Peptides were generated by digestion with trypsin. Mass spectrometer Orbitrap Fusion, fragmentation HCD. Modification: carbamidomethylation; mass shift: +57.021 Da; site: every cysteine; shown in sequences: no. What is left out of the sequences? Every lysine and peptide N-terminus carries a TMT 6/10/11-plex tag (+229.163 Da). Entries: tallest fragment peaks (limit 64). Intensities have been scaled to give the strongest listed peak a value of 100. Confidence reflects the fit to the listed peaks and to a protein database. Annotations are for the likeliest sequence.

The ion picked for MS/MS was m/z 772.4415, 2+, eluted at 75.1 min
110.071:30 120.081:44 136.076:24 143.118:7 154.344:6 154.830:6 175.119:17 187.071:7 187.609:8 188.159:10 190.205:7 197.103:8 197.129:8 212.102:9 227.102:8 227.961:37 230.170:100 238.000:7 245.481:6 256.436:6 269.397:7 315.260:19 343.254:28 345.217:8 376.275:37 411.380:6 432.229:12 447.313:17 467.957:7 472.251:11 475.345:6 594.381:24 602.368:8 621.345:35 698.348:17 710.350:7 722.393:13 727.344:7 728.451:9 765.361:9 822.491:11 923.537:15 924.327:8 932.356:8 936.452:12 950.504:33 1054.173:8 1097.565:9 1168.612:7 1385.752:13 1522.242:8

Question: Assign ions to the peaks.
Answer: 376.275 is y_1, 447.313 is y_2, 594.381 is y_3, 822.491 is y_5, 923.537 is y_6, 343.254 is b_1, 621.345 is b_3, 722.393 is b_4, 950.504 is b_6, 1097.565 is b_7, 1168.612 is b_8, 315.260 is a_1, 120.081 is imm(F), 136.076 is imm(Y), 230.170 is intact tag

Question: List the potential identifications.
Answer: IYDTLDFAK (prob. 99%)

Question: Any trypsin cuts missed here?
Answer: None.